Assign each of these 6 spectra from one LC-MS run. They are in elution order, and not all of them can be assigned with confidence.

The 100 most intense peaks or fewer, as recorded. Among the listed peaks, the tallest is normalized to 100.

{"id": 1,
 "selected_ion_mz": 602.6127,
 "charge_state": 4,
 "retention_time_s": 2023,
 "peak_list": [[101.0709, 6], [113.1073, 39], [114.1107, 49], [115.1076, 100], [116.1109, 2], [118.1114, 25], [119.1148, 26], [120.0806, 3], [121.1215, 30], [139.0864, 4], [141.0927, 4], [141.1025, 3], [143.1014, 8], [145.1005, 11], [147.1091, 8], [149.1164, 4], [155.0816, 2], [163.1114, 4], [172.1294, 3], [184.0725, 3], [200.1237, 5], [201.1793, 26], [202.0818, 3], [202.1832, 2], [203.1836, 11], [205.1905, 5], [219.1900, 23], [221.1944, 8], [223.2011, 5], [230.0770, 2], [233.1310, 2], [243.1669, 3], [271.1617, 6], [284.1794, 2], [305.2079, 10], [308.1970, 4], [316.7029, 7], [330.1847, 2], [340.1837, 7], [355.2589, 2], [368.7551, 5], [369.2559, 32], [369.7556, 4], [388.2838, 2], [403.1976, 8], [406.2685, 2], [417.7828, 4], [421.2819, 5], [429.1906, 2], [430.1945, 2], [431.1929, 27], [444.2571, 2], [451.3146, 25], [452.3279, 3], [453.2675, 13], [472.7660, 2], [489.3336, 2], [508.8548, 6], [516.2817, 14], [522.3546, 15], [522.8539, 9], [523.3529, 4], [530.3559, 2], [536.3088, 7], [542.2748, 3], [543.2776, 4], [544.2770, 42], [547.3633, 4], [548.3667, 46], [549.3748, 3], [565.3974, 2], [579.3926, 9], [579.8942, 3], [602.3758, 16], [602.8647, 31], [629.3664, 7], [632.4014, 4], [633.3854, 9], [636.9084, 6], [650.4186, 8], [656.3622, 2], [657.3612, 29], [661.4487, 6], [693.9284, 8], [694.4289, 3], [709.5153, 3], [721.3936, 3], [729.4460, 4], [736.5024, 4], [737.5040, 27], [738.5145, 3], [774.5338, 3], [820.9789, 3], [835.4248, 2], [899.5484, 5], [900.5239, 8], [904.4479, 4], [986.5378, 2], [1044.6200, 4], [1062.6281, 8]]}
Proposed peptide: (itraq8)-K(itraq8)PPLLN(deam)NANSVQAK(itraq8) [0.90]; else (itraq8)-K(itraq8)PPLLNN(deam)ANSVQAK(itraq8) [0.05]
The peaks do not settle the modification site.
Peak identities, taking the likeliest candidate: imm. Q 101.0709 | reporter 113.1073 | reporter 114.1107 | reporter 115.1076 | reporter 116.1109 | reporter 118.1114 | reporter 119.1148 | reporter 121.1215 | intact tag 305.2079 | internal-PPL 308.1970 | b1++ 369.2559 | b1++ isotope 369.7556 | b2++ 417.7828 | y1 451.3146 | y2 522.3546 | y2 isotope 523.3529 | b5++ 579.3926 | b5++ isotope 579.8942 | y3-H2O 632.4014 | y3-NH3 633.3854 | b6++ 636.9084 | y3 650.4186 | b7++ 693.9284 | b7++ isotope 694.4289 | a1 709.5153 | b8++ 729.4460 | b1 737.5040 | b10-H2O++ 820.9789

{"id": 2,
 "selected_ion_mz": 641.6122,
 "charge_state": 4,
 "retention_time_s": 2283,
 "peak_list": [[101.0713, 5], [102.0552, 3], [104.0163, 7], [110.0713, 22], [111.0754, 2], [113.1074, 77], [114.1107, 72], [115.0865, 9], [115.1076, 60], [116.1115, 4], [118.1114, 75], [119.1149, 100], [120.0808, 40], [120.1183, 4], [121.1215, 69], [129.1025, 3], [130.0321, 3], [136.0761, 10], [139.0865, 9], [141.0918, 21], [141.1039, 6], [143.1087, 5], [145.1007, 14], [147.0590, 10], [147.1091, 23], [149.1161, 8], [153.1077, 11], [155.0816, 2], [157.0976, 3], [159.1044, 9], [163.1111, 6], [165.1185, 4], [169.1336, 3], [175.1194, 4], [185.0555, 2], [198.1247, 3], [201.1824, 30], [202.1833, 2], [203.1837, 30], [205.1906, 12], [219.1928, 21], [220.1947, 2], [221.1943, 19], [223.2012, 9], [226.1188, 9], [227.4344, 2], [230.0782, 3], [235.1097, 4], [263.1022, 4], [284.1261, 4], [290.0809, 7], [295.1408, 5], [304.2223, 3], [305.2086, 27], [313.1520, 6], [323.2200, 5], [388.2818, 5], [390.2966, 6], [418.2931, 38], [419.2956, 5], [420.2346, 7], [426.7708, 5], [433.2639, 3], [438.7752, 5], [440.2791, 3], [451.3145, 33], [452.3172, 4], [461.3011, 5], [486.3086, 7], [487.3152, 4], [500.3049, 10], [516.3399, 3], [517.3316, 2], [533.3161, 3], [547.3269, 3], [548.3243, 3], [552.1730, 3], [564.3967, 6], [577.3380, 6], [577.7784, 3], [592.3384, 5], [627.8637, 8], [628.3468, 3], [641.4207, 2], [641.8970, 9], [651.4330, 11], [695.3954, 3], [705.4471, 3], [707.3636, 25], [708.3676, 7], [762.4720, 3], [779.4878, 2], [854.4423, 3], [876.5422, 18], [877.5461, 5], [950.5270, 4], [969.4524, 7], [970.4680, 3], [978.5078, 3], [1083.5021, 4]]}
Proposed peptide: (itraq8)-IC(pam)DFDNATK(itraq8)PQSIK(itraq8) [0.90]
Peak identities: imm. Q 101.0713 | reporter 113.1074 | reporter 114.1107 | reporter 115.1076 | reporter 116.1115 | reporter 118.1114 | reporter 119.1149 | reporter 120.1183 | reporter 121.1215 | intact tag 305.2086 | a1 390.2966 | b1 418.2931 | b1 isotope 419.2956 | y5++ 438.7752 | y1 451.3145 | y1 isotope 452.3172 | internal-C(pam)DFD 552.1730 | y2 564.3967 | b2 592.3384 | y3 651.4330 | y7++ 705.4471 | b3 707.3636 | b3 isotope 708.3676 | y4 779.4878 | b4 854.4423 | y5 876.5422 | y5 isotope 877.5461 | b5 969.4524 | b6 1083.5021

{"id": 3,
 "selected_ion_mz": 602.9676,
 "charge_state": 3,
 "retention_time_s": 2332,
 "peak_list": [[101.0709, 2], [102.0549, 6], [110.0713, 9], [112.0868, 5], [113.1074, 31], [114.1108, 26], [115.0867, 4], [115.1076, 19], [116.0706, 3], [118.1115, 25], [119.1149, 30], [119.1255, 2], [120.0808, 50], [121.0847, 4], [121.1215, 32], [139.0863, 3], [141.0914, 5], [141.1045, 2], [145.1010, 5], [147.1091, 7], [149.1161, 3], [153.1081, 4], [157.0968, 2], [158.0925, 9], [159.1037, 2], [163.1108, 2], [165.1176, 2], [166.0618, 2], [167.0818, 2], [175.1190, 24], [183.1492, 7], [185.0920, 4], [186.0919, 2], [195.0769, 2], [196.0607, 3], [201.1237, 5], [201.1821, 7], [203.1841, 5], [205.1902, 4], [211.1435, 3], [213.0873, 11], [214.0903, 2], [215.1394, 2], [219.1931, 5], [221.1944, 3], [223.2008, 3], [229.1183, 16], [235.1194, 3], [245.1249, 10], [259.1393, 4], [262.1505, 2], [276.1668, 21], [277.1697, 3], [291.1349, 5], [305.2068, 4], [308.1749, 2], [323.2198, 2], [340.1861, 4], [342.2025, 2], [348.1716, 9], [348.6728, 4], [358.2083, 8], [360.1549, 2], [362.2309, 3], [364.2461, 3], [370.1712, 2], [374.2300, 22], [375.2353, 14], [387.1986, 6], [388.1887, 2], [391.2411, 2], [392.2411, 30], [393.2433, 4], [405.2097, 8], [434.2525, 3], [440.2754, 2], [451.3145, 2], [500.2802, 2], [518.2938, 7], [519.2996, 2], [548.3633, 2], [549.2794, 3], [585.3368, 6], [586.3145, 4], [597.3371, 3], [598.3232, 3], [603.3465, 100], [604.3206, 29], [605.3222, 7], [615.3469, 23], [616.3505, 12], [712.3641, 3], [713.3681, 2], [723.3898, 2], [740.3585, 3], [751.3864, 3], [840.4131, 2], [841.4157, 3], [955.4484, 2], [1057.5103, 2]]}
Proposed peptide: (itraq8)-SPDFTN(-nh3)ENPLETR [0.40]; else (itraq8)-SPDFTNEN(-nh3)PLETR [0.35]
The peaks do not settle the modification site.
Peak identities, taking the likeliest candidate: imm. E 102.0549 | imm. R-NH3 112.0868 | reporter 113.1074 | reporter 114.1108 | reporter 115.1076 | reporter 118.1115 | reporter 119.1149 | reporter 121.1215 | y1-NH3 158.0925 | y1 175.1190 | y2-NH3 259.1393 | y2 276.1668 | y2 isotope 277.1697 | y5++ 308.1749 | internal-PLE 340.1861 | internal-PDF 360.1549 | a1 364.2461 | y3-H2O 387.1986 | b1 392.2411 | b1 isotope 393.2433 | y3 405.2097 | y4-H2O 500.2802 | y4 518.2938 | y4 isotope 519.2996 | b3-H2O 586.3145 | y5-H2O 597.3371 | y5-NH3 598.3232 | y5 615.3469 | y5 isotope 616.3505 | y6-NH3 712.3641 | y6-NH3 isotope 713.3681 | b4 751.3864 | y7-H2O 840.4131 | y8 955.4484

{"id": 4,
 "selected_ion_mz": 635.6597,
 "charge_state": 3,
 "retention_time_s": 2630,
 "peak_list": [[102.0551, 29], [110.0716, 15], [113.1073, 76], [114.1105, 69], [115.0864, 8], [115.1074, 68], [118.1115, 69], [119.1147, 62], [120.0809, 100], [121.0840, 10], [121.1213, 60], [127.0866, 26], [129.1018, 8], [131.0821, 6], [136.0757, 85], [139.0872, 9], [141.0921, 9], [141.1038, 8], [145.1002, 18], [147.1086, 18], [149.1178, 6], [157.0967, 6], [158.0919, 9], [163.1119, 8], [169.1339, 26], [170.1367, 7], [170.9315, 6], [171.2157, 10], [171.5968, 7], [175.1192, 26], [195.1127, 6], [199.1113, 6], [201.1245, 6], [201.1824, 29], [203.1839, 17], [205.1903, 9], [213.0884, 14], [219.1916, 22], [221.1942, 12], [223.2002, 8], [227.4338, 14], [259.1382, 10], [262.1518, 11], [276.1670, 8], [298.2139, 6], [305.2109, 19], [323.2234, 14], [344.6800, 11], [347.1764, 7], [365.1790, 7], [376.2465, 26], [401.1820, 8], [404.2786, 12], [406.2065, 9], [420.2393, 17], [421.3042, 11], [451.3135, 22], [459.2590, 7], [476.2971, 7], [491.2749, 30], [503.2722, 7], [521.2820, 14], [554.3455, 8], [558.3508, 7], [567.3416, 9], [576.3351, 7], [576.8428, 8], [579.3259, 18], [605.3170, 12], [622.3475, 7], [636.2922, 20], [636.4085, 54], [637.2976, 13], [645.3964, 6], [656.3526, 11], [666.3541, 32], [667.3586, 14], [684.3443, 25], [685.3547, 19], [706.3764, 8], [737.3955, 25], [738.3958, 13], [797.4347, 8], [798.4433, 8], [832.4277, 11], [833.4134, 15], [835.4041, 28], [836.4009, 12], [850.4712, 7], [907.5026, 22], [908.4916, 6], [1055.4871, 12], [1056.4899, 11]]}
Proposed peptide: (itraq8)-AN(deam)NTEYGLASGVFTR [0.95]
Peak identities: imm. E 102.0551 | reporter 113.1073 | reporter 114.1105 | reporter 115.1074 | reporter 118.1115 | reporter 119.1147 | reporter 121.1213 | imm. Y 136.0757 | y1-NH3 158.0919 | y1 175.1192 | y2-NH3 259.1382 | y2 276.1670 | intact tag 305.2109 | b1 376.2465 | y3-NH3 406.2065 | b2 491.2749 | y5 579.3259 | b3 605.3170 | y6 666.3541 | y6 isotope 667.3586 | b4 706.3764 | y7 737.3955 | y7 isotope 738.3958 | b5 835.4041 | b5 isotope 836.4009 | y8 850.4712 | y9 907.5026 | b7 1055.4871 | b7 isotope 1056.4899

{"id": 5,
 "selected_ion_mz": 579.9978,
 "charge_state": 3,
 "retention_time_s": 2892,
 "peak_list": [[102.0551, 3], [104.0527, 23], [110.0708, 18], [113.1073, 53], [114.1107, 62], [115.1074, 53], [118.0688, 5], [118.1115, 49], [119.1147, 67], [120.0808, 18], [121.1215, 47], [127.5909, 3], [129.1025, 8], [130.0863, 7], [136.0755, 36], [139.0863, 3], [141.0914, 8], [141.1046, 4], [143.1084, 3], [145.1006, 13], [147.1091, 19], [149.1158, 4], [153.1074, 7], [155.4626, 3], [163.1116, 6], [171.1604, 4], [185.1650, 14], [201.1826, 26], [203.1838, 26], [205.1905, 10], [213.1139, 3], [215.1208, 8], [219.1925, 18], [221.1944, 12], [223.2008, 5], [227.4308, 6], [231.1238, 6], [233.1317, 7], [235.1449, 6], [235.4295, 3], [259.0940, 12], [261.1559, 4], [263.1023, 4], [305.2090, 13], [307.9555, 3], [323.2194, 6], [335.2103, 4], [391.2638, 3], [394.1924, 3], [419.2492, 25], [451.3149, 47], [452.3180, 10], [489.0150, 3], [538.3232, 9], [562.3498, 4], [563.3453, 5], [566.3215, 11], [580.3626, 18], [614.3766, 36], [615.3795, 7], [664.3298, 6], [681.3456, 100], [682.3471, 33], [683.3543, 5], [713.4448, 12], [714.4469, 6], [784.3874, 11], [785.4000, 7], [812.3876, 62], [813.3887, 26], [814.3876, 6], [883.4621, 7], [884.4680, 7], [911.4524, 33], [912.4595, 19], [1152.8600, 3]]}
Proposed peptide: (itraq8)-NFDMVIVYK(itraq8) isolated at M+1 [0.99]
Peak identities: imm. M 104.0527 | reporter 113.1073 | reporter 114.1107 | reporter 115.1074 | reporter 118.1115 | reporter 119.1147 | reporter 121.1215 | imm. Y 136.0755 | internal-FD 263.1023 | intact tag 305.2090 | b1 419.2492 | y1 451.3149 | y1 isotope 452.3180 | a2 538.3232 | b2 566.3215 | y2 614.3766 | y2 isotope 615.3795 | b3 681.3456 | b3 isotope 682.3471 | b3 2nd isotope 683.3543 | y3 713.4448 | y3 isotope 714.4469 | a4 784.3874 | b4 812.3876 | b4 isotope 813.3887 | b4 2nd isotope 814.3876 | a5 883.4621 | a5 isotope 884.4680 | b5 911.4524 | b5 isotope 912.4595

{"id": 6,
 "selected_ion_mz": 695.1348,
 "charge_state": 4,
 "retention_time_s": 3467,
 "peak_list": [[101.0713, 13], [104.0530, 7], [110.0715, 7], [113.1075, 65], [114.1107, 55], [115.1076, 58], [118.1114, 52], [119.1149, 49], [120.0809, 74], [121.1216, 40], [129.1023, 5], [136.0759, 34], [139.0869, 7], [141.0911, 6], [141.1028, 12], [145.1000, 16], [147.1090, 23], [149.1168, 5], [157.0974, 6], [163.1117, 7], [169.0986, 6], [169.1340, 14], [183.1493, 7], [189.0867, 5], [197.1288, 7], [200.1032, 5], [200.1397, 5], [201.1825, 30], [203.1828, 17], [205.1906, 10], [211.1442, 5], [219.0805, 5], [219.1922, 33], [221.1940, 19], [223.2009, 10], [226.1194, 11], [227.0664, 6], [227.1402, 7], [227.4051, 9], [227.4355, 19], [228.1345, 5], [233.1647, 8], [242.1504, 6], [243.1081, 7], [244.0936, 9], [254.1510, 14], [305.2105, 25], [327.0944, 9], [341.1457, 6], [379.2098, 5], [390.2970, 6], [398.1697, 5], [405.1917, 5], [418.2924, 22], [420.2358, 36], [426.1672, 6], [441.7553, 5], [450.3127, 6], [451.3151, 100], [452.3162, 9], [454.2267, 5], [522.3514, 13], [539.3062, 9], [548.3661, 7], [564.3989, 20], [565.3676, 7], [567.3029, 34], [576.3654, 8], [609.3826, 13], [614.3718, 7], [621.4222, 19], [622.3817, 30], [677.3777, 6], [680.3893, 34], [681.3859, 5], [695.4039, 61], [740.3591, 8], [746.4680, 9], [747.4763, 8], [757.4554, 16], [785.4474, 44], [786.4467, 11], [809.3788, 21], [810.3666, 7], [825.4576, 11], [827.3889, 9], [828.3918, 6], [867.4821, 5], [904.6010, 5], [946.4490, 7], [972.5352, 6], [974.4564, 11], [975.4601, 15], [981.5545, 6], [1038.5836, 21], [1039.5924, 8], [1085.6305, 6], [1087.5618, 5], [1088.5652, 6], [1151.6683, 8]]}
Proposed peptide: (itraq8)-IFGYPVGIVGNN(deam)GVLFSESAK(itraq8) [0.75]; else (itraq8)-IFGYPVGIVGN(deam)NGVLFSESAK(itraq8) [0.15]
Peak identities, taking the likeliest candidate: reporter 113.1075 | reporter 114.1107 | reporter 115.1076 | reporter 118.1114 | reporter 119.1149 | reporter 121.1216 | imm. Y 136.0759 | intact tag 305.2105 | a1 390.2970 | b1 418.2924 | y1 451.3151 | y1 isotope 452.3162 | y2 522.3514 | b2 565.3676 | y3 609.3826 | b3 622.3817 | b4 785.4474 | b4 isotope 786.4467 | y5 825.4576 | y6 972.5352 | b6 981.5545 | b7 1038.5836 | b7 isotope 1039.5924 | b8 1151.6683

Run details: Material from Capra hircus was analysed. Conditions of this sample: strain: Anhui white goat; material: ovary; itraq mix: prepubertal and pubertal ovaries. Protease for the digest: trypsin. Analysis was carried out on Q Exactive HF.